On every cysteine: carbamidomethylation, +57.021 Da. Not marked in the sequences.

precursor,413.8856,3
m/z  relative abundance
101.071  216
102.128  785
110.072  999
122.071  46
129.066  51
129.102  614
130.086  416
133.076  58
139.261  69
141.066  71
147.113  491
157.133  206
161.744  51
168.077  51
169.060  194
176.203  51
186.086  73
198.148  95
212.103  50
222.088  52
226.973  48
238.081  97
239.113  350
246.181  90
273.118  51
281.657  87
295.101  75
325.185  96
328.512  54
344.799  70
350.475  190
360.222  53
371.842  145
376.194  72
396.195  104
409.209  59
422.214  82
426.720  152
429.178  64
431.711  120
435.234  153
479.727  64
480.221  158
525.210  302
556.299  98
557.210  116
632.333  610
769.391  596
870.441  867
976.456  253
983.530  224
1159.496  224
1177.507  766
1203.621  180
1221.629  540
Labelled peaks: 147.113 -> y1, 246.181 -> y2, 360.222 -> y3, 632.333 -> y6, 769.391 -> y7, 870.441 -> y8, 983.530 -> y9, 328.512 -> y9(3+), 556.299 -> y11(2+), 186.086 -> b2, 129.102 -> y1-H2O, 130.086 -> y1-NH3, 376.194 -> y7-H2O(2+), 426.720 -> y8-H2O(2+), 168.077 -> b2-H2O, 169.060 -> b2-NH3, 239.113 -> b3-H2O, 396.195 -> b8-H2O(2+), 431.711 -> b9-H2O(2+), 976.456 -> b10-H2O, 101.071 -> a1, 129.066 -> internal-GA, 273.118 -> internal-SNA, 110.072 -> imm(H)
Rank 1: QGAITHSNANVK (very strong, 99%)
PTMs: none; Precursor mass error: -1.4 ppm; Backbone bonds with an ion: 9 of 11; From protein: Si:dkey-251i10.2 (si:dkey-251i10.2, A2CEY7); Species: Danio rerio

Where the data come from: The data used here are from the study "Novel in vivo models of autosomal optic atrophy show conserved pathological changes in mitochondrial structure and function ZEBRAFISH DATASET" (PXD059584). Species sampled: Danio rerio. Recorded for this sample: material: larval heads. The proteins were cleaved with trypsin. Acquisition was done on Q Exactive. Fragment peaks have been charge-reduced to 1+ wherever their charge could be determined.